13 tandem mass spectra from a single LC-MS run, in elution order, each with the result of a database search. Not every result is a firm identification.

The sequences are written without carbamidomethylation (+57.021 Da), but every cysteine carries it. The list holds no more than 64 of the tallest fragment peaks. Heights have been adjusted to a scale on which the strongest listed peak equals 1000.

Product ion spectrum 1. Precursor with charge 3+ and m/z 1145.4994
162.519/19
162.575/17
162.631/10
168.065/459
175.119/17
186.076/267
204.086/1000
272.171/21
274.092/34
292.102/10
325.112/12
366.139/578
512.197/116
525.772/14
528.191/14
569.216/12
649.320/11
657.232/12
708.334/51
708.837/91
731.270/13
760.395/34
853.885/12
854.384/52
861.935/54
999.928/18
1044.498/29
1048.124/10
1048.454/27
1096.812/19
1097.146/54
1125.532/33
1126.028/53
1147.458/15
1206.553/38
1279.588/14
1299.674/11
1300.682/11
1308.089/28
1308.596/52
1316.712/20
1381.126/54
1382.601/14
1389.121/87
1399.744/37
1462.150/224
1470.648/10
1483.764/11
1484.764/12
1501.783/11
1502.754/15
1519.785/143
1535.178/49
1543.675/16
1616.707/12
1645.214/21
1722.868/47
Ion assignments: no ion series assigned
Best hit: unidentified

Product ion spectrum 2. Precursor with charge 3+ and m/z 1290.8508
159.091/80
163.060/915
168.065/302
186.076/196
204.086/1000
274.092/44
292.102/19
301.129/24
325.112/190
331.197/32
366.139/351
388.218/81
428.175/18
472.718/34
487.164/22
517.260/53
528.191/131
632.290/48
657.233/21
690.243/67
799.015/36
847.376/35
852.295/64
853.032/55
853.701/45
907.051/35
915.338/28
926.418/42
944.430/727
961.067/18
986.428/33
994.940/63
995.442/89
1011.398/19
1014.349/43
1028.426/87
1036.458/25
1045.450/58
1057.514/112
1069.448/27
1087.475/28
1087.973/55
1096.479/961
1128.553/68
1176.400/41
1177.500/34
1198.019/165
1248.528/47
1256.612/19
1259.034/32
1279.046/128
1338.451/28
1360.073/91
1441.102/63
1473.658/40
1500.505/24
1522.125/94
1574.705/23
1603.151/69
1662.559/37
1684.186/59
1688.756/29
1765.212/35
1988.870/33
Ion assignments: HexNAc = 204.086, Y1^2 = 1096.479, y9 = 944.430, HexHexNAc = 366.139, HexNAc-2H2O = 168.065, HexNAc-H2O = 186.076, Y2^2 = 1198.019, Hex2HexNAc = 528.191, Y3^2 = 1279.046, y10 = 1057.514, Y4^2 = 1360.073, Y0^2 13C = 995.442, b9-NH3 = 1028.426, y4 = 388.218, immonium W = 159.091, y11 = 1128.553, Y5^2 = 1441.102, Y0^2 = 994.940, b9 = 1045.450, Y3^3 = 853.032, y5 = 517.260, y6 = 632.290, NeuAc-H2O = 274.092, y9-H2O = 926.418, y14 = 1473.658, Y2^3 = 799.015, Y4^3 = 907.051, y8 = 847.376, y9^2 = 472.718, Y0 = 1988.870, y3 = 331.197, y16 = 1688.756, b8-NH3 = 915.338, b2 = 301.129, y15 = 1574.705, HexHexNAcNeuAc = 657.233, y12 = 1256.612, NeuAc = 292.102, PSQD internal = 428.175, Y5^3 = 961.067
Best hit: WNNTGCQALPSQDEGPSK with an N-glycan of about 1882 Da, composition not settled (prob. 90%)

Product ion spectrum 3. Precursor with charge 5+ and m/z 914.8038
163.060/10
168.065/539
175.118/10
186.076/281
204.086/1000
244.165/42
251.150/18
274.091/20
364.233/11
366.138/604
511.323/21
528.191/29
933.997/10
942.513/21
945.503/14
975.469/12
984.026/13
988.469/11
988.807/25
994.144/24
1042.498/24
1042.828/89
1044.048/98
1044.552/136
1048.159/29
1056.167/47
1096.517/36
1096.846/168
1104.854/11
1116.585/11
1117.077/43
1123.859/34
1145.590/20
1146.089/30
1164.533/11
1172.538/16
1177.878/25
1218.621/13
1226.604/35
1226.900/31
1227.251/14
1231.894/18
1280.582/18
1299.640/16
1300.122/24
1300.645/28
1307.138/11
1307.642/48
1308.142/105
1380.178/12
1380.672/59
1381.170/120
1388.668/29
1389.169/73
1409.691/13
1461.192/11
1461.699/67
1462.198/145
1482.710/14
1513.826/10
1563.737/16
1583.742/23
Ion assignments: HexNAc = 204.086, HexHexNAc = 366.138, HexNAc-2H2O = 168.065, HexNAc-H2O = 186.076, y2 = 244.165, Hex2HexNAc = 528.191, y5 = 511.323, b2 = 251.150, Y4^2 = 1307.138, Y1+Fuc^2 = 1116.585, b3 = 364.233
Best hit: LHINHNNLTESVGPLPK with an N-glycan of about 2686 Da, composition not settled, taking the precursor as the M+1 isotope peak (prob. 90%)

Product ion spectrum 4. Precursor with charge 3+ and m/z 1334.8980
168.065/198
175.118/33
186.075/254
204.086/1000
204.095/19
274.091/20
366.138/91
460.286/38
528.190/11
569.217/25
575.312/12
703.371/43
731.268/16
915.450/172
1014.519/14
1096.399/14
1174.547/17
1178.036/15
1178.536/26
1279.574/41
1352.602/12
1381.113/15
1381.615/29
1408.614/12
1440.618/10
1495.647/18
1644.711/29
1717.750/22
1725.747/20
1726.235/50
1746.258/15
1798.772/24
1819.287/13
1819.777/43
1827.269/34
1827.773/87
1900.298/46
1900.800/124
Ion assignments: HexNAc = 204.086, HexNAc-H2O = 186.075, HexNAc-2H2O = 168.065, y8 = 915.450, HexHexNAc = 366.138, y6 = 703.371, Y1^2 = 1279.574, y4 = 460.286, y1 = 175.118, Y2^2 13C = 1381.615, Y0^2 13C = 1178.536, y13 = 1495.647, y10 = 1174.547, Y2^2 = 1381.113, Y0^2 = 1178.036, y9 = 1014.519, y12 = 1408.614, y5 = 575.312, Y1+Fuc^2 = 1352.602, Hex2HexNAc = 528.190, b13 = 1440.618
Best hit: GLTFQQN[Glycan:HexNAc5Hex3Fuc1]ASSM[Oxidation]CVPDQDTAIR (prob. 90%)
Modified residues: an N-glycan of composition HexNAc5Hex3Fuc1 on N7 and oxidation on M11 | Molecular formula: C160H260N34O80S2 | Precursor mass error: -1.0 ppm | Matched intensity: 77%

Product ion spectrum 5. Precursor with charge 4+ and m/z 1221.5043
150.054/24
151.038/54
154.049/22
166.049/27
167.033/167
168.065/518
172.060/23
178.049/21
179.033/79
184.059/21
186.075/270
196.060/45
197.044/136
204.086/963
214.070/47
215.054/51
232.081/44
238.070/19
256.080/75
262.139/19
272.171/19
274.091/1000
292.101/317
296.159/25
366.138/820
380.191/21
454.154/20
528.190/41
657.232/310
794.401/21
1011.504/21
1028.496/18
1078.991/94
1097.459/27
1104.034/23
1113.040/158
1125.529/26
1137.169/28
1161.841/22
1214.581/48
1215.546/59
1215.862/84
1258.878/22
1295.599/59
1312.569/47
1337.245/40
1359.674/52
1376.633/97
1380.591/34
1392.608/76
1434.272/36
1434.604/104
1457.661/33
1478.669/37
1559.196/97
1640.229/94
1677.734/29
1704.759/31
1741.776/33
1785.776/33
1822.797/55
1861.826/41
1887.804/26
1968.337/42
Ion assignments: no ion series assigned
Best hit: not identified

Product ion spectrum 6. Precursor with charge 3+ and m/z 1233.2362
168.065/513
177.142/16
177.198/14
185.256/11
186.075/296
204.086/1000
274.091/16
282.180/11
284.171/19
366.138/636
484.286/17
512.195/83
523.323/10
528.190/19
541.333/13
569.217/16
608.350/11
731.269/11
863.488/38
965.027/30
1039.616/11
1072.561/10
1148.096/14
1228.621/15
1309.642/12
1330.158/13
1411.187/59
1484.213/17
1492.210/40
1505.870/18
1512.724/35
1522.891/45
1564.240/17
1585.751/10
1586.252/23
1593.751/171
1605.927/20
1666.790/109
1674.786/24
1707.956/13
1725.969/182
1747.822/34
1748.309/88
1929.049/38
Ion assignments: HexNAc = 204.086, HexHexNAc = 366.138, HexNAc-2H2O = 168.065, HexNAc-H2O = 186.075, Y1 = 1725.969, HexHexNAcFuc = 512.195, Y0 = 1522.891, Y1^2 = 863.488, Y2 = 1929.049, Y2^2 = 965.027, Hex2HexNAc = 528.190, y2 = 284.171, y4 = 484.286, b6 = 541.333, b11 = 1039.616, b3-H2O = 282.180, b6-H2O = 523.323
Best hit: VVTVAALGTN[Glycan:HexNAc6Hex5Fuc1]ISIHK (prob. 90%)
Modified residues: an N-glycan of composition HexNAc6Hex5Fuc1 on N10 | Molecular formula: C152H257N25O79 | Precursor mass error: +0.2 ppm | Matched intensity: 78%

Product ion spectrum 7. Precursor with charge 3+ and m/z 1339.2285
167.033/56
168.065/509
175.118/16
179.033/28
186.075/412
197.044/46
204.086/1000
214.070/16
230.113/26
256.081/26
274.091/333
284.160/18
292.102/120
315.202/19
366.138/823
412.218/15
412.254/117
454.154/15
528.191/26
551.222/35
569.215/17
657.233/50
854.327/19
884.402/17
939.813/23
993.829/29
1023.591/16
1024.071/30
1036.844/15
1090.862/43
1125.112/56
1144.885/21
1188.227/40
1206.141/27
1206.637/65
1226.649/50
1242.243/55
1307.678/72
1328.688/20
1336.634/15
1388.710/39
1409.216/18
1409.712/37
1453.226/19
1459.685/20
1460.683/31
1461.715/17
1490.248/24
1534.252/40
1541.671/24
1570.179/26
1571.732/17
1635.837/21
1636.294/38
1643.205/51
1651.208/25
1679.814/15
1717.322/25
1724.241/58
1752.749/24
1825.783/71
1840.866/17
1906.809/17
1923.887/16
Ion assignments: no ion series assigned
Best hit: not identified

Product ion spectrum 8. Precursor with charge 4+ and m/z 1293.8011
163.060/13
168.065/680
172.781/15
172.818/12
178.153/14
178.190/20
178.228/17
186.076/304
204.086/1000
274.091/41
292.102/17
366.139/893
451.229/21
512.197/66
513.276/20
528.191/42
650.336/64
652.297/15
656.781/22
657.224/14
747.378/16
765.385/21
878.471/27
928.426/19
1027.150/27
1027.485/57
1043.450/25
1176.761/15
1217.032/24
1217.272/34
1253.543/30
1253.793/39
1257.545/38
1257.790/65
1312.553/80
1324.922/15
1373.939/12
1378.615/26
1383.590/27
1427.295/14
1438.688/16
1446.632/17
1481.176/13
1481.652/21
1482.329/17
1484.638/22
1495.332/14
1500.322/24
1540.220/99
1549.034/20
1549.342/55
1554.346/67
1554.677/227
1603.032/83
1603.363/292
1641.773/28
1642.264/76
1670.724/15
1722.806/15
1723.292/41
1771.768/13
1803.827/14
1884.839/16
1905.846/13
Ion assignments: HexNAc = 204.086, HexHexNAc = 366.139, HexNAc-2H2O = 168.065, HexNAc-H2O = 186.076, Y1^2 = 1540.220, y12 = 1312.553, Y2^2 13C = 1642.264, HexHexNAcFuc = 512.197, y6 = 650.336, Y1^3 13C = 1027.485, Hex2HexNAc = 528.191, Y2^2 = 1641.773, y13 = 1383.590, b9 = 878.471, Y1^3 = 1027.150, y9 = 1043.450, y12^2 = 656.781, y14 = 1484.638, b4 = 451.229, b8 = 765.385, y5 = 513.276, y8 = 928.426, Y0^2 = 1438.688, y17 = 1884.839, b7 = 652.297, y15 = 1670.724, Y4^2 = 1803.827, y16 = 1771.768
Best hit: AEIHGGSLINLTWTAPGDDYDHGTAHK, glycosylated (about 2296 Da of glycan, composition uncertain) (prob. 90%)

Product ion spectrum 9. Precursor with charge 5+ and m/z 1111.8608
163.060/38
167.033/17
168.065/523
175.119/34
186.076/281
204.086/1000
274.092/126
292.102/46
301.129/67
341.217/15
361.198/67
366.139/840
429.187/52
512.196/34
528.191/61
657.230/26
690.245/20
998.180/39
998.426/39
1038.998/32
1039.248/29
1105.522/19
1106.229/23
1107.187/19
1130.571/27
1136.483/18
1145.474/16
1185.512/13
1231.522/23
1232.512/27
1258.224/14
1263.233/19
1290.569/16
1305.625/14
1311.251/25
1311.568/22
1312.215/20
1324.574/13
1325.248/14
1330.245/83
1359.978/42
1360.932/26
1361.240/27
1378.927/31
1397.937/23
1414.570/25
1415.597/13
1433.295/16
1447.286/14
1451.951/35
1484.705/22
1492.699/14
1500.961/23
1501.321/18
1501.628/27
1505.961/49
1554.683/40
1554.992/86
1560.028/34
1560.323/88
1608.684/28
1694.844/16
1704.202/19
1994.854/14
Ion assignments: no ion series assigned
Best hit: not identified

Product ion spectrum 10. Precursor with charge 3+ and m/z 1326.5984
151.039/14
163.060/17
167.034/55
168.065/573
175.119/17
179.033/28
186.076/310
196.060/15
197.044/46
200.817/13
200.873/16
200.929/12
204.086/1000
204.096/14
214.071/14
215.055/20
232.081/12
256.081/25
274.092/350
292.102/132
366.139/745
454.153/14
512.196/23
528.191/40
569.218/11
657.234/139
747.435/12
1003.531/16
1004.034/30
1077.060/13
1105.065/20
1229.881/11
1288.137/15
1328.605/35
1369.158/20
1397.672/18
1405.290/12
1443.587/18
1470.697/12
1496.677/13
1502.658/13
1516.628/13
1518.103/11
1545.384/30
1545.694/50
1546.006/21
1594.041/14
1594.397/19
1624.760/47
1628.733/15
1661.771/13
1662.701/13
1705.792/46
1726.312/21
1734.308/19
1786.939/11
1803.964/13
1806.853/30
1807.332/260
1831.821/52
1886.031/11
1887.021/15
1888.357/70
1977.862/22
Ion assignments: no ion series assigned
Best hit: none found

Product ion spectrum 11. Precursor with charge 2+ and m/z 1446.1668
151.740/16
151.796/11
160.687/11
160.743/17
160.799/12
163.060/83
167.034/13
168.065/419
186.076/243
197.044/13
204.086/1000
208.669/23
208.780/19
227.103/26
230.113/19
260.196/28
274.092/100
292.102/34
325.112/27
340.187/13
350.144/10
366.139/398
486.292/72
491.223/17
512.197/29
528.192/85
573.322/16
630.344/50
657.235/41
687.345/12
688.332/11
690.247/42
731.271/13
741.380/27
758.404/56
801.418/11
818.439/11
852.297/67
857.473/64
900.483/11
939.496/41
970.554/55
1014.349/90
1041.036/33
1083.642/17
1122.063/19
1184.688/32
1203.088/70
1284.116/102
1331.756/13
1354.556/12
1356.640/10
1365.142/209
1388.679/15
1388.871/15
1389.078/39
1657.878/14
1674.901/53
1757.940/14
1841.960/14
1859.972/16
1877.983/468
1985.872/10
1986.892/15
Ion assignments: HexNAc = 204.086, Y1 = 1877.983, HexNAc-2H2O = 168.065, HexHexNAc = 366.139, HexNAc-H2O = 186.076, Y5^2 = 1284.116, Hex2HexNAc = 528.192, y4 = 486.292, Y4^2 = 1203.088, y8 = 857.473, y7 = 758.404, y9 = 970.554, Y0 = 1674.901, y6 = 630.344, Y1^2 = 939.496, Y2^2 = 1041.036, y11 = 1184.688, y2 = 260.196, y7-NH3 = 741.380, PE internal = 227.103, Y3^2 = 1122.063, b2 = 230.113, y10 = 1083.642, b4 = 491.223, y5 = 573.322, y12 = 1331.756, PEL internal = 340.187, b6-H2O = 687.345, b7-NH3 = 801.418, b8-NH3 = 900.483, b6-NH3 = 688.332, b7 = 818.439
Best hit: TQNFTLLVQGSPELK with an N-glycan of about 1216 Da, composition not settled (prob. 90%)

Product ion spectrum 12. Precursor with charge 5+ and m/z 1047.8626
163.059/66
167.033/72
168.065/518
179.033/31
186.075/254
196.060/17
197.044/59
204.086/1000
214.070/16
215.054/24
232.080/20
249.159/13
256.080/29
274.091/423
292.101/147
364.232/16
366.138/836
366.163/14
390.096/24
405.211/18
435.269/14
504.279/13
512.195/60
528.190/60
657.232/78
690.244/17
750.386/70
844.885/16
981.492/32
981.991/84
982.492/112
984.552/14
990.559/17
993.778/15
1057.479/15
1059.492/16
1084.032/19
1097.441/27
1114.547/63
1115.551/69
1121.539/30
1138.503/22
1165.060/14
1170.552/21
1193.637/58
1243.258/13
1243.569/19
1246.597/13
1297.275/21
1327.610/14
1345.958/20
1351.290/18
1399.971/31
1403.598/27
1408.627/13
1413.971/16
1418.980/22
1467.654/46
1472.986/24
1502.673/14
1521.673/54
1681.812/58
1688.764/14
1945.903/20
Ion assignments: HexNAc = 204.086, HexHexNAc = 366.138, HexNAc-2H2O = 168.065, NeuAc-H2O = 274.091, HexNAc-H2O = 186.075, NeuAc = 292.101, HexHexNAcNeuAc = 657.232, y7 = 750.386, Hex2HexNAc = 528.190, Y1^2 = 1681.812, Y1^3 = 1121.539, y13 = 1403.598, Y4^3 = 1297.275, b3 = 405.211, Y5^3 = 1351.290, y16^2 = 844.885, y9 = 1057.479, y16 = 1688.764, y14 = 1502.673, Y3^3 = 1243.258, a2 = 249.159, b4 = 504.279
Best hit: YIQVVYLHNNNISVVGSSDFCPPGHNTK, glycosylated (about 2076 Da of glycan, composition uncertain) (prob. 90%)

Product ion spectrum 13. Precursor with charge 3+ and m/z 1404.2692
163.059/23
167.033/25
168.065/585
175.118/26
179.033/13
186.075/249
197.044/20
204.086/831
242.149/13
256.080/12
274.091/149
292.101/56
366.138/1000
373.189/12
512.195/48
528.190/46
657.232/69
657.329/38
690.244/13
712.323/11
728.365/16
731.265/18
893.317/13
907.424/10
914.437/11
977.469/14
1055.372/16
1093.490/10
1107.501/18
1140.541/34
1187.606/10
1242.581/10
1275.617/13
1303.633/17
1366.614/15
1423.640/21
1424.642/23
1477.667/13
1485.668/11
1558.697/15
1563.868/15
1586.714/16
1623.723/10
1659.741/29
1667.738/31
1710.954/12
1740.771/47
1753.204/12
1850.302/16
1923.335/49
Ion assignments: no ion series assigned
Best hit: unknown

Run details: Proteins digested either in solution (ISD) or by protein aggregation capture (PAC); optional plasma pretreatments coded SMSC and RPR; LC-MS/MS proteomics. The proteins had been digested by trypsin. Fragment ions were generated by HCD.